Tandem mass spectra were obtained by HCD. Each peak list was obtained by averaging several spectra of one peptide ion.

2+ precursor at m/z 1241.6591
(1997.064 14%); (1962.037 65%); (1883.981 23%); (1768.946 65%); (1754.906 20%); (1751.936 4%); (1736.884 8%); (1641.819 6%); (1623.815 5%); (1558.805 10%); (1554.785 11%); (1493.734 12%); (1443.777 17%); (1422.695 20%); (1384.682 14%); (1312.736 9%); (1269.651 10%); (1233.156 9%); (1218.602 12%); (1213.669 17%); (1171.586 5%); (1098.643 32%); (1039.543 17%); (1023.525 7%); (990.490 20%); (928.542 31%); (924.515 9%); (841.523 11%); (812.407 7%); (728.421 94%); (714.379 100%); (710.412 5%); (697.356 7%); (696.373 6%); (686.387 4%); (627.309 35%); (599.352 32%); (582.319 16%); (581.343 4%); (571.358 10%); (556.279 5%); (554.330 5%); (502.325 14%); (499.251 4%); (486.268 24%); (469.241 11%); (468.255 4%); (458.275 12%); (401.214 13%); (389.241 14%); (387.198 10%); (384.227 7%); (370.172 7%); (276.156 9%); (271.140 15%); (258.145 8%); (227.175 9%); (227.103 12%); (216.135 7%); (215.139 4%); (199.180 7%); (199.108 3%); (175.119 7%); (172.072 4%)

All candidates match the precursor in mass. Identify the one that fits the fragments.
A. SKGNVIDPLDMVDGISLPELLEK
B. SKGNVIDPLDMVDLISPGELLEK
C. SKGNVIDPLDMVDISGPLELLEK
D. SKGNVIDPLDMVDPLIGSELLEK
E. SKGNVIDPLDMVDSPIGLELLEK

(A)
In terms of matched b and y ions, the counts are 25 for A, 20 for B, 22 for C, 20 for D and 20 for E.

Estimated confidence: near certain, 99%
Peak assignments: 172.072: int(GN), 199.108: b2-NH3, 199.180: int(LL-CO), 216.135: b2, 227.103: int(PE), 227.175: int(LL), 258.145: y2-H2O, 271.140: int(GNV), 276.156: y2, 370.172: b4-NH3, 384.227: int(GNVI), 387.198: b4, 389.241: y3, 458.275: a5, 468.255: b5-H2O, 469.241: b5-NH3, 486.268: b5, 502.325: y4, 556.279: int(PLDMV), 571.358: a6, 581.343: b6-H2O, 582.319: int(PELLE), 599.352: b6, 686.387: a7, 696.373: b7-H2O, 697.356: b7-NH3, 710.412: y6-H2O, 714.379: b7, 728.421: y6, 812.407: b16-H2O 2+, 924.515: b9, 928.542: y8, 1039.543: b10, 1098.643: y10, 1213.669: y11, 1233.156: parent-NH3 2+, 1269.651: b12, 1312.736: y12, 1384.682: b13, 1443.777: y13, 1554.785: b15, 1558.805: y14, 1623.815: b16-H2O, 1641.819: b16, 1736.884: b17-H2O, 1754.906: b17, 1768.946: y16, 1883.981: y17, 1997.064: y18